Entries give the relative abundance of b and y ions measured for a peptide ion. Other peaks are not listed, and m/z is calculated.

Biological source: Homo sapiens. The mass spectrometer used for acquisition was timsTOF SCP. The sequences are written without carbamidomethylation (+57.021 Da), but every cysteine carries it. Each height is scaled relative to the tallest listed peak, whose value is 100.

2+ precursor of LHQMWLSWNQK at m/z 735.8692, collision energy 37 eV
BEGIN PEAKS
251.1503, 74 b2
379.2088, 84 b3
389.2143, 55 y3
510.2493, 41 b4
575.2936, 27 y4
662.3256, 100 y5
696.3286, 46 b5
775.4097, 29 y6
809.4127, 34 b6
961.4890, 45 y7
1092.5295, 33 y8
1220.5881, 78 y9
1324.6255, 35 b10
END PEAKS

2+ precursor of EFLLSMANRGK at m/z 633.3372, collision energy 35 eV
BEGIN PEAKS
277.1183, 69 b2
360.2354, 71 y3
390.2024, 73 b3
474.2783, 73 y4
503.2864, 61 b4
545.3154, 81 y5
590.3184, 35 b5
676.3559, 63 y6
763.3879, 100 y7
876.4720, 98 y8
989.5561, 35 y9
END PEAKS

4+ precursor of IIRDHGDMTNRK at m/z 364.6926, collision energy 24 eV
BEGIN PEAKS
303.2139, 42 y2
382.6896, 76 y6^2
404.2090, 54 b7^2
411.2003, 53 y7^2
417.2568, 69 y3
498.3035, 42 b4
518.3045, 100 y4
635.3624, 44 b5
649.3450, 35 y5
692.3839, 24 b6
764.3719, 41 y6
807.4108, 38 b7
821.3934, 56 y7
END PEAKS

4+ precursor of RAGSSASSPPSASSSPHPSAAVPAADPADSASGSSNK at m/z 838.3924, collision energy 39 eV
BEGIN PEAKS
449.7225, 64 b10^2
492.2412, 47 y5
510.7332, 100 y11^2
568.2467, 49 y12^2
572.2731, 74 b13^2
650.3104, 31 y7
687.8102, 38 y15^2
704.3322, 39 b8
737.3424, 33 y8
852.3694, 18 y9
903.9219, 13 b20^2
923.4065, 52 y10
939.4404, 37 b21^2
988.9747, 46 b22^2
1020.4592, 29 y11
1108.5382, 49 b25^2
1135.4862, 25 y12
1166.0516, 19 b26^2
1206.5233, 51 y13
1386.6447, 5 b31^2
END PEAKS

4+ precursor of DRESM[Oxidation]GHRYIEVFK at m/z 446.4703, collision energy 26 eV
BEGIN PEAKS
294.1812, 52 y2
346.6371, 79 b6^2
393.2496, 52 y3
401.1779, 39 b3
477.7740, 55 y7^2
488.2100, 100 b4
522.2922, 48 y4
574.8142, 67 y9^2
631.2908, 54 b10^2
635.3763, 46 y5
695.8121, 39 b11^2
745.3463, 85 b12^2
756.3692, 66 y12^2
END PEAKS

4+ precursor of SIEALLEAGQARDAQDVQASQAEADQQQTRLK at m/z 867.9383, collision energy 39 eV
BEGIN PEAKS
330.1660, 91 b3
401.2031, 75 b4
514.2871, 100 b5
627.3712, 59 b6
708.3655, 9 y12^2
756.4138, 94 b7
827.4509, 91 b8
END PEAKS

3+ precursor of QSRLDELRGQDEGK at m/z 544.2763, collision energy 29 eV
BEGIN PEAKS
333.1768, 67 y3
372.1990, 25 b3
395.1961, 41 y7^2
448.2038, 48 y4
451.7382, 78 y8^2
499.7725, 66 b8^2
516.2595, 59 y9^2
573.7729, 52 y10^2
576.2624, 29 y5
592.3126, 55 b10^2
600.3100, 31 b5
630.3149, 70 y11^2
633.2839, 19 y6
649.8260, 100 b11^2
714.3473, 33 b12^2
729.3526, 41 b6
742.8580, 37 b13^2
751.8815, 51 y13^2
842.4366, 19 b7
END PEAKS

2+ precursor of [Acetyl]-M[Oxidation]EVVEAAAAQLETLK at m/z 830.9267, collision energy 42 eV
BEGIN PEAKS
319.0958, 100 b2
361.2445, 42 y3
418.1642, 49 b3
517.2327, 24 b4
603.3712, 27 y5
646.2753, 30 b5
717.3124, 14 b6
731.4298, 41 y6
788.3495, 37 b7
802.4669, 27 y7
873.5040, 19 y8
944.5411, 30 y9
1015.5782, 37 y10
1144.6208, 12 y11
1243.6892, 23 y12
END PEAKS

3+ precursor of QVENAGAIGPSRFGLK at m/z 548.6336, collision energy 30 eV
BEGIN PEAKS
228.1343, 100 b2
431.2507, 64 y8^2
464.2867, 43 y4
542.2569, 50 b5
551.8220, 79 y11^2
587.3406, 61 y12^2
599.2784, 66 b6
620.3879, 72 y5
644.3621, 89 y13^2
670.3155, 41 b7
708.8834, 39 y14^2
749.3940, 42 b15^2
804.4727, 63 y7
861.4941, 44 y8
974.5782, 51 y9
END PEAKS